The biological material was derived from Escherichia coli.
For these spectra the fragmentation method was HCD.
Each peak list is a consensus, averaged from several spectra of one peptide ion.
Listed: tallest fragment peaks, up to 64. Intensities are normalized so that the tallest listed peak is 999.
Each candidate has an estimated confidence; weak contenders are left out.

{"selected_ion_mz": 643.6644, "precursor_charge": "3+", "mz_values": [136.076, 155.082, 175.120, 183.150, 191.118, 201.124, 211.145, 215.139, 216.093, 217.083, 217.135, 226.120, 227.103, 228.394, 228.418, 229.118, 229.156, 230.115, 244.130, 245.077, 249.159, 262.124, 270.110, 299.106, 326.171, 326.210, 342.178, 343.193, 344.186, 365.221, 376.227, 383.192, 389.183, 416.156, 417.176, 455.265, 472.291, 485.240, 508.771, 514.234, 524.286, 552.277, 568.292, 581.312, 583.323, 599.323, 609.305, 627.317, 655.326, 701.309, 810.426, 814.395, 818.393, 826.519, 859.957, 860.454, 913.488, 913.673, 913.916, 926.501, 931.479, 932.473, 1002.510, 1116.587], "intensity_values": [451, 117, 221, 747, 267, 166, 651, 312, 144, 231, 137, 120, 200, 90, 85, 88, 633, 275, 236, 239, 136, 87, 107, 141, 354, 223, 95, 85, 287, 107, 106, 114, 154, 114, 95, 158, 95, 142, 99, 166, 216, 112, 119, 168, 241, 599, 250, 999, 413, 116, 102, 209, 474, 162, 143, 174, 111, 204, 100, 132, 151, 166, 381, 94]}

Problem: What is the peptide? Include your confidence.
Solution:
1) DELTQNLIALYSYMVR (confident)

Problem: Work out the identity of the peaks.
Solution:
  136.076 imm. Y
  175.120 y1
  217.083 a2
  245.077 b2
  326.171 int(ELT-H2O)
  343.193 int(LTQ)
  344.186 int(ELT)
  568.292 y4
  655.326 y5
  701.309 b6
  814.395 b7
  818.393 y6
  931.479 y7
  932.473 y7 iso1
  1002.510 y8